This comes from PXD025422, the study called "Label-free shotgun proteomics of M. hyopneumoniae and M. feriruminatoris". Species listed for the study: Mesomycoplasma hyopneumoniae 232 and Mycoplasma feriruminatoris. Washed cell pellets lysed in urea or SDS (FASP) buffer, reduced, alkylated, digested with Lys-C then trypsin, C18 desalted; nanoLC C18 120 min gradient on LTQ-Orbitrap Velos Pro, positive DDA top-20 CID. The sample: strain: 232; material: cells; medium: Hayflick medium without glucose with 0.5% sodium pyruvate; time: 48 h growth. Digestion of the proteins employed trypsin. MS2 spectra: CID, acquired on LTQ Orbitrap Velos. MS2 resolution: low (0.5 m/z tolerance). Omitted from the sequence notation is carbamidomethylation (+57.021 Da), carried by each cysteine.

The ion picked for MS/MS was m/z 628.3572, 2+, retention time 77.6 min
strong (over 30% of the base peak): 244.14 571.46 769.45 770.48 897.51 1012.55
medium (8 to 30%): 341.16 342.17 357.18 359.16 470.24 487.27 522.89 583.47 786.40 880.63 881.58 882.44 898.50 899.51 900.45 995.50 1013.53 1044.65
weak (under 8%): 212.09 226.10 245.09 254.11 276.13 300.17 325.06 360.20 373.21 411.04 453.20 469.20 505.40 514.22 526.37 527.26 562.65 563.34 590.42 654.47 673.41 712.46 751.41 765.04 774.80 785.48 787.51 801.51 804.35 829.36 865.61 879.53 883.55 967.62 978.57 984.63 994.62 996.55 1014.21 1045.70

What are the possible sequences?
NPFQGEILIPK (confident, 99%)

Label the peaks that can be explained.
212.09	b2
226.10	y2-H2O
244.14	y2
341.16	b3-H2O
357.18	y3
359.16	b3
360.20	b3 isotope
469.20	b4-H2O
470.24	b4-NH3 or y4
487.27	b4
522.89	y9(2+)
571.46	y10(2+)
583.47	y5
673.41	b6
712.46	y6
751.41	y7-H2O
769.45	y7
770.48	y7 isotope
786.40	b7
787.51	b7 isotope
879.53	y8-H2O
882.44	b8-NH3
883.55	b8-NH3 isotope
897.51	y8
898.50	y8 isotope
899.51	b8
900.45	b8 isotope
994.62	b9-H2O
995.50	b9-NH3
996.55	b9-NH3 isotope
1012.55	b9
1013.53	b9 isotope
1044.65	y9
1045.70	y9 isotope

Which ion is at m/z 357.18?
Peak m/z 357.18 -> y3: the last 3 residues (IPK), charge 1+.

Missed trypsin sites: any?
None were missed.